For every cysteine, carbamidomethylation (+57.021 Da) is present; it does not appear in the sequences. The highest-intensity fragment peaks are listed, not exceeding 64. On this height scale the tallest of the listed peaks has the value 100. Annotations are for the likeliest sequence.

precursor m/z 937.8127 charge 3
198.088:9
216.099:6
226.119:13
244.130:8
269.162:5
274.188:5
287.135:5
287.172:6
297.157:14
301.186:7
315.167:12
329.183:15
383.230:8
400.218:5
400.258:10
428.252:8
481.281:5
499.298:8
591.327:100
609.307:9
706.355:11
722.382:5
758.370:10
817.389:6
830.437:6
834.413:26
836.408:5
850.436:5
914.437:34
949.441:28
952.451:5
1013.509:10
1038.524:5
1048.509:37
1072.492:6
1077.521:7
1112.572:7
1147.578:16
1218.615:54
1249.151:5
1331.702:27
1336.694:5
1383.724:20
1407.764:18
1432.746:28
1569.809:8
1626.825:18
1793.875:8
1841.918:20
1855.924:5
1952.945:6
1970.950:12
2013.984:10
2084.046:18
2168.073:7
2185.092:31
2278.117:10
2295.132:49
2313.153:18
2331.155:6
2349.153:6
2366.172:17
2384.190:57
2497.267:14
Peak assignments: 591.327 y5, 706.355 y6, 834.413 y7, 949.441 y8, 1048.509 y9, 1147.578 y10, 1218.615 y11, 1331.702 y12, 1432.746 y13, 1569.809 y14, 1626.825 y15, 1841.918 y17, 1970.950 y18, 2084.046 y19, 2185.092 y20, 2313.153 y21, 2384.190 y22, 2497.267 y23, 1249.151 y23²⁺, 244.130 b3, 315.167 b4, 428.252 b5, 817.389 y7-NH3, 1952.945 y18-H2O, 2168.073 y20-NH3, 2295.132 y21-H2O, 2366.172 y22-H2O, 226.119 b3-H2O, 297.157 b4-H2O, 481.281 b6-H2O, 287.172 a4, 400.258 a5, 198.088 int(SQ-H2O), 216.099 int(SQ), 329.183 int(GSAL)
Candidates: {"VGSALAQTLESQGHTIAVVDQDPTAFR": "99%"}
Calculated mass: 2810.4199 Da
Bond coverage: 19 of 26
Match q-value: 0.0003
Protein's organism: Streptomyces rimosus
Order not shown by the fragments: V1-S3, S11-Q12, P23-R27

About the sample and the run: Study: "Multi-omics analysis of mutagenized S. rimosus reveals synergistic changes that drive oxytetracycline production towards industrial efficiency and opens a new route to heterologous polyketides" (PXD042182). Sample source (organism): Streptomyces rimosus subsp. rimosus. Experimental condition: material: cells. Digestion of the proteins employed trypsin. The peptides were measured on Q Exactive HF. Processing: isotope clusters collapsed and converted to charge 1; other peaks left as measured.